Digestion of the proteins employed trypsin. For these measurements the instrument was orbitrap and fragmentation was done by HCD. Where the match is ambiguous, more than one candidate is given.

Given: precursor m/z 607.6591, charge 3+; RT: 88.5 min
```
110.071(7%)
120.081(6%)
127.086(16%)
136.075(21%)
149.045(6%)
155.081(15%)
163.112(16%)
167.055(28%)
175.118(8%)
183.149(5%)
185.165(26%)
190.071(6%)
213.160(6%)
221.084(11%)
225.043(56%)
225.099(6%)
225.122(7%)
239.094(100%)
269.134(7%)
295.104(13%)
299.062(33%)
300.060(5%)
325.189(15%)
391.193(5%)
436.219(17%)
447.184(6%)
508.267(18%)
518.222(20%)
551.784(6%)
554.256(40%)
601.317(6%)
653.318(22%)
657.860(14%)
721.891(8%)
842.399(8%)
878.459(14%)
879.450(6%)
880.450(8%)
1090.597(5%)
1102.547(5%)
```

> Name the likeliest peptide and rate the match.
[-17.0265]-QLGPGAIVSHGGIDYVVR
Assignment confidence: 99%

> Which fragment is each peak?
110.07 -> immonium H, 136.08 -> immonium Y, 175.12 -> y(1), 225.12 -> b(2), 436.22 -> b(5), 508.27 -> y(9)^2, 551.78 -> y(10)^2, 601.32 -> y(11)^2, 657.86 -> y(12)^2, 721.89 -> y(14)^2, 878.46 -> y(8), 1102.55 -> y(10)

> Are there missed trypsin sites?
No.

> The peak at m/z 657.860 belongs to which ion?
The peak at m/z 657.860 is the ion y(12)^2, which here means the last 12 residues (IVSHGGIDYVVR), charge 2+.

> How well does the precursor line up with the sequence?
Calculated m/z: 607.6600; error: -1.4 ppm.

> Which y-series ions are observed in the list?
y1, y8, y9, y10, y11, y12 and y14.